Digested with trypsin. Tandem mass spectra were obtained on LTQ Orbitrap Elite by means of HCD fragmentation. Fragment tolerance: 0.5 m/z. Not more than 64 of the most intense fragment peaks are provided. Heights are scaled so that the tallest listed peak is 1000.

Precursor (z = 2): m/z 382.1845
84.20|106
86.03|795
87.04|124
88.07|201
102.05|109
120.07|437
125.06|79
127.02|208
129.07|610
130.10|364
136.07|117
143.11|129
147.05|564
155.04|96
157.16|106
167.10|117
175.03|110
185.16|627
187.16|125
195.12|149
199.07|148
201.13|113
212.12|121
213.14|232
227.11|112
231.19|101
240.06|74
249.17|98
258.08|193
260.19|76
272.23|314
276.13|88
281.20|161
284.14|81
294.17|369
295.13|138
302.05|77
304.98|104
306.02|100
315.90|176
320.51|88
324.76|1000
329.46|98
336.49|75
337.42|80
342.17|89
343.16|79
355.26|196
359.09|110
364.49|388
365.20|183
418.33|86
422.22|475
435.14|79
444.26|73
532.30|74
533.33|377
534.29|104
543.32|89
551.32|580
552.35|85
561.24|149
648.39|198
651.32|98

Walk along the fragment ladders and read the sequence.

The precursor's neutral mass is 762.354 Da, given m/z 382.1845 and charge 2+.

y ladder, starting at 19.018 for water plus a proton, read from the C-terminus:
y1 147.05: +128.03 = K/Q
y2 294.17: +147.12 = F
y3 365.20: +71.03 = A
y4 422.22: +57.02 = G
y5 551.32: +129.10 = E
y6 648.39: +97.07 = P
From the last y ion to the whole peptide (MH+): 114.97 = D

b ladder, read from the N-terminal end, beginning with a proton (1.007):
b2 213.14: +212.13 = tentatively D + P, or L/I + V, order unknown
b3 342.17: +129.03 = E

matched_peptide = DPEGAFK; calculated_mass = 762.355 Da. The steps do not tell K from Q, so the letters chosen there are not shown by the ladders.

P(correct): 99%
Fragment ions:
m/z 324.76: y6(2+)
m/z 185.16: a2
m/z 129.07: y1-H2O
m/z 551.32: y5
m/z 147.05: y1
m/z 422.22: y4
m/z 120.07: F immonium
m/z 294.17: y2
m/z 213.14: b2
m/z 88.07: a1
m/z 648.39: y6
m/z 365.20: y3
m/z 195.12: b2-H2O
m/z 342.17: b3
m/z 276.13: y2-H2O or y5(2+)
m/z 552.35: y5+i